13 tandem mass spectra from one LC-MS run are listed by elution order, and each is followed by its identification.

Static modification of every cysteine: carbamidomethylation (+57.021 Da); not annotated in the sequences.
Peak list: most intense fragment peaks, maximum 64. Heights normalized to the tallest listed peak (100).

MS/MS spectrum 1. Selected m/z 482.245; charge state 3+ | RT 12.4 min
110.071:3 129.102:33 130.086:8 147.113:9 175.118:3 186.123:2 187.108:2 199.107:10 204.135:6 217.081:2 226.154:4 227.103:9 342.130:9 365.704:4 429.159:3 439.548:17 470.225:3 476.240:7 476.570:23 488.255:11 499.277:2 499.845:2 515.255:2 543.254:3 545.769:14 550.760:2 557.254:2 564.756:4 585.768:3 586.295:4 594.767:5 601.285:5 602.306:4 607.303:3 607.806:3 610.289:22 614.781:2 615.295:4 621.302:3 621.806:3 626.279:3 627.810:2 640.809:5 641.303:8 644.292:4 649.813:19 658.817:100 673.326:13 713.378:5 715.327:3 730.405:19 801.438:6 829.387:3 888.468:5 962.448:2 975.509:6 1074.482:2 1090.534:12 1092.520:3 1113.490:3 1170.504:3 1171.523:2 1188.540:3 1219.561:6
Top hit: KPEDSSAPRCLGK - secure
Backbone bonds with an ion: 10 of 12
Peak labels:
y(1)-H2O	129.10
y(1)-NH3	130.09
y(1)	147.11
y(2)-H2O	186.12
y(2)-NH3	187.11
y(2)	204.14
b(2)	226.15
b(4)-NH3++	227.10
internal PED	342.13
y(6)++	365.70
internal PEDS	429.16
y(12)+++	439.55
b(4)	470.23
parent-H2O+++	476.24
parent-NH3+++	476.57
y(9)++	488.26
y(10)++	545.77
b(5)	557.25
b(10)++	564.76
y(11)-H2O++	601.29
y(11)++	610.29
b(11)++	621.30
b(11)++ isotope	621.81
b(6)-H2O	626.28
b(12)-H2O++	640.81
b(12)-NH3++	641.30
b(6)	644.29
b(12)++	649.81
y(12)++	658.82
y(6)-NH3	713.38
b(7)	715.33
y(6)	730.41
y(7)	801.44
y(8)	888.47
y(9)	975.51
y(10)	1090.53
y(11)	1219.56

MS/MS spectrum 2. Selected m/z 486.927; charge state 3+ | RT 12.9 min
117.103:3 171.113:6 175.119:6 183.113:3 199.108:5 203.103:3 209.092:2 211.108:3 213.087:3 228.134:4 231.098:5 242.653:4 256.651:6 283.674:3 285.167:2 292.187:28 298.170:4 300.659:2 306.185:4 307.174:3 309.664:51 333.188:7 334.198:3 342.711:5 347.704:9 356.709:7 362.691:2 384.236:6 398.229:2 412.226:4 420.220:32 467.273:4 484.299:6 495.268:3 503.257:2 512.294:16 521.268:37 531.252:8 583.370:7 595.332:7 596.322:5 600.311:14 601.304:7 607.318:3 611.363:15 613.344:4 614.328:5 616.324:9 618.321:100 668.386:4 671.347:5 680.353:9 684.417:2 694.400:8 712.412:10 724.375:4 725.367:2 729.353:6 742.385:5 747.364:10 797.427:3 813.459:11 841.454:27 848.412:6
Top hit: VQRQVTEPTSSAR - secure
Backbone bonds with an ion: 12 of 12
Peak labels:
internal PT-CO	171.11
y(1)	175.12
internal PT	199.11
internal TE-CO	203.10
b(2)-NH3	211.11
internal TE-H2O	213.09
b(2)	228.13
internal TE	231.10
b(4)++	256.65
internal QR	285.17
y(6)-H2O++	300.66
b(5)++	306.19
y(6)++	309.66
y(3)	333.19
b(6)-H2O++	347.70
b(6)++	356.71
b(3)	384.24
b(7)-H2O++	412.23
y(4)	420.22
a(4)	484.30
b(4)-NH3	495.27
y(5)-H2O	503.26
b(4)	512.29
y(5)	521.27
a(5)	583.37
y(6)-H2O	600.31
b(11)++	607.32
b(5)	611.36
y(11)++	616.32
y(6)	618.32
y(12)-H2O++	671.35
y(12)++	680.35
a(6)	684.42
b(6)-H2O	694.40
b(6)	712.41
y(7)-H2O	729.35
y(7)	747.36
a(7)	813.46
b(7)	841.45
y(8)	848.41

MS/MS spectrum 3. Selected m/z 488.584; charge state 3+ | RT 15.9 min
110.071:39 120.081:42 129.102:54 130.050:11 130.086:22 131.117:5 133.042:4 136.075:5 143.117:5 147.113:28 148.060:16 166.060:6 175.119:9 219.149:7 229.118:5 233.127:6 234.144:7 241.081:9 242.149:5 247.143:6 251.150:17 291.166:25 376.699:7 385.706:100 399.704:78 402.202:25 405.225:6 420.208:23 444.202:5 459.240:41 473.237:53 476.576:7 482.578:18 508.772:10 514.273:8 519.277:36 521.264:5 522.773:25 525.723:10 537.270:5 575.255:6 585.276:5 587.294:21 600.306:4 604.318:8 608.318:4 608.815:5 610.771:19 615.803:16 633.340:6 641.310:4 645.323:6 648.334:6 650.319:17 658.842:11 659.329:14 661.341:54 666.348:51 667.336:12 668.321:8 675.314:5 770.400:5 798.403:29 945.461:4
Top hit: FTRQAGHFVEGSK - secure
Backbone bonds with an ion: 11 of 12
Peak labels:
immonium H	110.07
immonium F	120.08
y(1)-H2O	129.10
y(1)-NH3	130.09
y(1)	147.11
internal FV-CO	219.15
internal VE	229.12
y(2)	234.14
internal FV	247.14
y(3)	291.17
b(7)++	399.70
y(7)++	402.20
b(3)	405.23
y(4)	420.21
b(8)++	473.24
parent-H2O+++	482.58
y(5)	519.28
y(10)-H2O++	521.26
b(9)++	522.77
b(10)++	587.29
b(5)	604.32
y(11)++	608.32
y(11)++ isotope	608.82
b(11)++	615.80
y(6)-H2O	648.33
b(12)-H2O++	650.32
y(12)++	658.84
b(6)	661.34
y(6)	666.35
a(7)	770.40
b(7)	798.40
b(8)	945.46

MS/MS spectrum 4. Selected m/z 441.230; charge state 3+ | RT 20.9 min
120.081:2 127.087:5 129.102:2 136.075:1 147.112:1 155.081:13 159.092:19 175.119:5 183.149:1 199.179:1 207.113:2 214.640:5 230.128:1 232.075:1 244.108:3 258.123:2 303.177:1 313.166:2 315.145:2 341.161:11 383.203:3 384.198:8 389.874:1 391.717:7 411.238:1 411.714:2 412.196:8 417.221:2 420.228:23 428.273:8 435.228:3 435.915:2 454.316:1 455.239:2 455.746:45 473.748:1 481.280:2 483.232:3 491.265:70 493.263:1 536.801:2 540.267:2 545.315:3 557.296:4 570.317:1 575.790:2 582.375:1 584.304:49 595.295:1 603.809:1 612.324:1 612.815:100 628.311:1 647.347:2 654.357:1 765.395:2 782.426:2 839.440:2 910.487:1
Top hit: PGWAAGPGAEPRR - secure
Backbone bonds with an ion: 8 of 12
Peak labels:
a(2)	127.09
b(2)	155.08
immonium W	159.09
y(1)	175.12
y(3)++	214.64
internal WA-CO	230.13
internal GW	244.11
internal WA	258.12
a(3)	313.17
internal GWA	315.15
b(3)	341.16
y(7)-NH3++	383.20
y(11)+++	389.87
y(7)++	391.72
y(8)-NH3++	411.71
b(4)	412.20
y(8)++	420.23
y(3)	428.27
parent-H2O+++	435.23
a(5)	455.24
y(9)++	455.75
b(5)	483.23
y(10)++	491.27
y(11)-NH3++	575.79
y(11)++	584.30
y(12)-H2O++	603.81
y(12)++	612.82
y(7)-NH3	765.40
y(7)	782.43
y(8)	839.44
y(9)	910.49

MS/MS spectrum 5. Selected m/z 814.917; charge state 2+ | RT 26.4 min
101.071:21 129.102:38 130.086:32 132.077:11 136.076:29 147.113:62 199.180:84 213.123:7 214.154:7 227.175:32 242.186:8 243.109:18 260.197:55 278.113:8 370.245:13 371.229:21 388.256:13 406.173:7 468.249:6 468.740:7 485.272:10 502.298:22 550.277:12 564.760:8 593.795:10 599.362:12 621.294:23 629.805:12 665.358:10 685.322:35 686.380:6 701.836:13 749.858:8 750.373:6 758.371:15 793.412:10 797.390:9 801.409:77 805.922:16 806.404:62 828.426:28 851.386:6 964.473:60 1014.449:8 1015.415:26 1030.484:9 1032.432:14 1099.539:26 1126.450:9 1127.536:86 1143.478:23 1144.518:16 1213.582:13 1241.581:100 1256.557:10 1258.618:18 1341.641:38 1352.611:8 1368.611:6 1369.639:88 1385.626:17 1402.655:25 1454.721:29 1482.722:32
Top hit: IISERSDYYNQLK - secure
Backbone bonds with an ion: 11 of 12
Peak labels:
immonium Q	101.07
y(1)-H2O	129.10
y(1)-NH3	130.09
immonium Y	136.08
y(1)	147.11
a(2)	199.18
b(2)	227.18
y(2)-H2O	242.19
internal NQ	243.11
y(2)	260.20
internal YN	278.11
y(3)-H2O	370.25
y(3)-NH3	371.23
y(3)	388.26
internal YNQ	406.17
y(4)-NH3	485.27
y(4)	502.30
y(9)++	593.80
b(10)++	621.29
y(5)	665.36
b(11)++	685.32
b(6)	686.38
y(11)++	701.84
y(12)-NH3++	749.86
y(12)++	758.37
b(7)	801.41
parent-NH3++	806.40
y(6)	828.43
b(8)	964.47
y(8)	1030.48
a(9)	1099.54
b(9)	1127.54
a(10)	1213.58
b(10)	1241.58
a(11)	1341.64
b(11)-NH3	1352.61
b(11)	1369.64
y(11)-NH3	1385.63
y(11)	1402.66
a(12)	1454.72
b(12)	1482.72

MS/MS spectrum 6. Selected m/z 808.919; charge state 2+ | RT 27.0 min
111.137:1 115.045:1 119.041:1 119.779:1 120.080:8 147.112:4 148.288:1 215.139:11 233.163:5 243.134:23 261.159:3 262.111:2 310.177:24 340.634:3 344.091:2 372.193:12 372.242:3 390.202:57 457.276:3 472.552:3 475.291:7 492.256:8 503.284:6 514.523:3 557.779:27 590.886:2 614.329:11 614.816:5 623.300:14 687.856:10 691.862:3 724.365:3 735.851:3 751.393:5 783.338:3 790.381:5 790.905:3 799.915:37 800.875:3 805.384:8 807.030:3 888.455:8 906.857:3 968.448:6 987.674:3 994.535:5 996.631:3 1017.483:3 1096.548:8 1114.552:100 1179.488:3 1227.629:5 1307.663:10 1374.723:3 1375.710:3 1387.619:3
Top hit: EIFIPEHKPTDYK - secure
Backbone bonds with an ion: 9 of 12
Peak labels:
immonium F	120.08
y(1)	147.11
a(2)	215.14
internal IF-CO	233.16
b(2)	243.13
internal IF	261.16
y(2)	310.18
b(3)-H2O	372.19
b(3)	390.20
a(4)	475.29
internal PEHK	492.26
b(4)	503.28
y(9)++	557.78
y(10)++	614.33
y(5)	623.30
y(11)++	687.86
y(6)	751.39
parent-H2O++	799.92
y(7)	888.46
b(8)	994.54
y(8)	1017.48
y(9)-H2O	1096.55
y(9)	1114.55
y(10)	1227.63
b(11)	1307.66
y(11)	1374.72

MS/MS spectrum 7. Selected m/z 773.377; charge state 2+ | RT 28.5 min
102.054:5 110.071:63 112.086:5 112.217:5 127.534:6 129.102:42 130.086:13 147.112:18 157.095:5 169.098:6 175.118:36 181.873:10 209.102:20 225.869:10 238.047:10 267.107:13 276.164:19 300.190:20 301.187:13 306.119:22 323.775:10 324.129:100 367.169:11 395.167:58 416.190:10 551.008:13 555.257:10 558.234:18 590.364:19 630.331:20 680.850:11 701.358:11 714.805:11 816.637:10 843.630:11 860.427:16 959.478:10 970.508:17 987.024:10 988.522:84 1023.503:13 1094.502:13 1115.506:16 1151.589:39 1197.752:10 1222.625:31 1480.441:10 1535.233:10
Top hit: DAHAYPWDRSSLK - probable
Backbone bonds with an ion: 5 of 12
Peak labels:
immonium H	110.07
immonium R-NH3	112.09
y(1)-H2O	129.10
y(1)-NH3	130.09
y(1)	147.11
internal AH	209.10
b(3)-H2O	306.12
b(3)	324.13
b(4)	395.17
b(5)	558.23
y(5)	590.36
y(8)-H2O	970.51
y(8)	988.52
y(9)	1151.59
y(10)	1222.63

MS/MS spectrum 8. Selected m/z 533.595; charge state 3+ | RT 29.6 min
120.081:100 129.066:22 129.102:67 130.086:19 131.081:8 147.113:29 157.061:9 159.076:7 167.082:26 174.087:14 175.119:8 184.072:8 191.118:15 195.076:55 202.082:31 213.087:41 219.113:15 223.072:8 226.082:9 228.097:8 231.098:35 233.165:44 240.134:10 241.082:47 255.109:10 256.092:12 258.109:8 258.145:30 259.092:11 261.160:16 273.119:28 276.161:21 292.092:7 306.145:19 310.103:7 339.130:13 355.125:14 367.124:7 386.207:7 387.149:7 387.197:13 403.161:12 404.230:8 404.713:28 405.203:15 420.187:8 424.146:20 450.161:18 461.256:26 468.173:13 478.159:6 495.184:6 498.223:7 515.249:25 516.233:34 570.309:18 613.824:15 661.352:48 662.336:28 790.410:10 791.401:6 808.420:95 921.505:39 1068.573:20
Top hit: EENSAFIFKQEEK - secure
Backbone bonds with an ion: 8 of 12
Peak labels:
immonium F	120.08
y(1)-H2O	129.10
y(1)-NH3	130.09
internal SA-CO	131.08
y(1)	147.11
internal SA	159.08
internal NS-CO	174.09
internal NS-H2O	184.07
internal AF-CO	191.12
internal NS	202.08
internal AF	219.11
a(2)	231.10
internal FI-CO	233.17
b(2)-H2O	241.08
internal NSA-H2O	255.11
internal QE	258.11
y(2)-H2O	258.15
b(2)	259.09
internal FI	261.16
internal NSA	273.12
internal SAF	306.15
b(3)-H2O	355.13
internal QEE	387.15
internal FKQ	404.23
y(6)++	404.71
internal NSAF	420.19
y(7)++	461.26
y(4)-H2O	515.25
y(4)-NH3	516.23
y(9)++	570.31
y(10)++	613.82
y(5)	661.35
y(11)-NH3++	662.34
y(6)-H2O	790.41
y(6)-NH3	791.40
y(6)	808.42
y(7)	921.51
y(8)	1068.57

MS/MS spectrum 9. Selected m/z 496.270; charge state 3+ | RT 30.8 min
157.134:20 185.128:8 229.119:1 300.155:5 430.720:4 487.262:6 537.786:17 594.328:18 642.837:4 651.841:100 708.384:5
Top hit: ALDLTLGERSQQR - secure
Backbone bonds with an ion: 6 of 12
Peak labels:
a(2)	157.13
b(2)	185.13
internal LD	229.12
b(3)	300.16
y(7)++	430.72
y(8)++	487.26
y(9)++	537.79
y(10)++	594.33
y(11)-H2O++	642.84
y(11)++	651.84
y(12)++	708.38

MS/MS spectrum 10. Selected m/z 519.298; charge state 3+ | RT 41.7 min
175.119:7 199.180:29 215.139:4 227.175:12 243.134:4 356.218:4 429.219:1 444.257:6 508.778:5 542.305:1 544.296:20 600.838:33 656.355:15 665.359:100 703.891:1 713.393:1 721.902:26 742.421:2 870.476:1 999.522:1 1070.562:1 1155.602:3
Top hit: LLELAEQSLLRDR - secure
Backbone bonds with an ion: 7 of 12
Peak labels:
y(1)	175.12
a(2)	199.18
internal LE-CO	215.14
b(2)	227.18
internal LE	243.13
b(3)	356.22
y(3)-NH3	429.22
y(7)++	444.26
y(8)++	508.78
y(4)-NH3	542.31
y(9)++	544.30
y(10)++	600.84
y(11)-H2O++	656.36
y(11)++	665.36
y(12)-NH3++	713.39
y(12)++	721.90
y(6)-NH3	742.42
y(7)-NH3	870.48
y(8)-NH3	999.52
y(9)-NH3	1070.56

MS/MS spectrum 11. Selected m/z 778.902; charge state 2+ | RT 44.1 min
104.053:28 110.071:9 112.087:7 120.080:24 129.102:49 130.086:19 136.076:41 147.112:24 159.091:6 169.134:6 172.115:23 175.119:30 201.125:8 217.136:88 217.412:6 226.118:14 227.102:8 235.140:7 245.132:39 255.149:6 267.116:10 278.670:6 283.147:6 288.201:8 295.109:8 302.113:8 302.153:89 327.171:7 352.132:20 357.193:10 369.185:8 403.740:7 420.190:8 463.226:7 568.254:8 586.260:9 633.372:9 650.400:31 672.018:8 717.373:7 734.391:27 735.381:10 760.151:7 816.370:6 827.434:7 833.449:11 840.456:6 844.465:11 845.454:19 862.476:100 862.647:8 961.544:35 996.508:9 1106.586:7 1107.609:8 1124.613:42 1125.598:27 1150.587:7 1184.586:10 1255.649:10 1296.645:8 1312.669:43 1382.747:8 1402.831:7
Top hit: MLGMYVPDRFSLK - secure
Backbone bonds with an ion: 7 of 12
Peak labels:
immonium M	104.05
immonium R-NH3	112.09
immonium F	120.08
y(1)-H2O	129.10
y(1)-NH3	130.09
immonium Y	136.08
y(1)	147.11
internal SL	201.13
a(2)	217.14
b(2)	245.13
internal MY-CO	267.12
internal MY	295.11
b(3)	302.15
internal GMY	352.13
internal PDR	369.19
y(5)-NH3	633.37
y(5)	650.40
y(7)-H2O	844.47
y(7)-NH3	845.45
y(7)	862.48
y(8)	961.54
y(9)-H2O	1106.59
y(9)	1124.61
y(10)	1255.65
y(11)	1312.67

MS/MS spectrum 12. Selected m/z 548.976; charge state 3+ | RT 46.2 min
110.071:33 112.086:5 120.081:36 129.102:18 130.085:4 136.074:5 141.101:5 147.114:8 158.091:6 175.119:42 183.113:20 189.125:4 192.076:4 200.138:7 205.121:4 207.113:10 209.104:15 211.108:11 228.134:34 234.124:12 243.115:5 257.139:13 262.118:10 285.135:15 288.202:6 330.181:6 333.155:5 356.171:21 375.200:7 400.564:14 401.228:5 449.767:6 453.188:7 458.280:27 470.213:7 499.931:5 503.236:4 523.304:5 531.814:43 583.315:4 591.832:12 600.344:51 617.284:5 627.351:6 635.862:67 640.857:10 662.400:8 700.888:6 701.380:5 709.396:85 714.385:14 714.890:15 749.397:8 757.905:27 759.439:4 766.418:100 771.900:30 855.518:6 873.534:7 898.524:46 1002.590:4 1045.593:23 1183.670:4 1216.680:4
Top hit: INFAHFPRLFNLR - secure
Backbone bonds with an ion: 9 of 12
Peak labels:
immonium H	110.07
immonium R-NH3	112.09
immonium F	120.08
y(1)-NH3	158.09
y(1)	175.12
a(2)	200.14
internal AH	209.10
b(2)-NH3	211.11
b(2)	228.13
internal NF-CO	234.12
internal HF-CO	257.14
internal NF	262.12
internal HF	285.14
y(2)	288.20
internal NFA	333.16
internal FAH	356.17
b(3)	375.20
internal FPR	401.23
y(7)-NH3++	449.77
y(7)++	458.28
internal NFAH	470.21
internal FAHF	503.24
y(8)-NH3++	523.30
y(8)++	531.81
y(9)-NH3++	591.83
y(9)++	600.34
y(10)-NH3++	627.35
y(10)++	635.86
y(5)	662.40
y(11)-NH3++	700.89
y(11)++	709.40
y(12)-NH3++	757.91
y(12)++	766.42
y(7)-NH3	898.52
y(8)-NH3	1045.59

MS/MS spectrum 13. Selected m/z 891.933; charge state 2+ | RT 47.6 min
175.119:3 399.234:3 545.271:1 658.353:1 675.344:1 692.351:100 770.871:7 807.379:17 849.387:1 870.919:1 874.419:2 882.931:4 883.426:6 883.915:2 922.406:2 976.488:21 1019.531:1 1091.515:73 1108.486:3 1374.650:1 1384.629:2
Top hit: LERYIWDDPWFSR - secure
Backbone bonds with an ion: 8 of 12
Peak labels:
y(1)	175.12
b(3)	399.23
b(4)-NH3	545.27
b(5)-NH3	658.35
y(5)	692.35
y(11)++	770.87
y(6)	807.38
parent-H2O++	882.93
parent-NH3++	883.43
y(7)	922.41
b(7)	976.49
b(8)	1091.52
y(8)	1108.49
b(10)	1374.65
y(10)	1384.63

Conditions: Sample conditions: run type: standard. Ion dissociation was performed by HCD. The sample consists of synthetic peptides.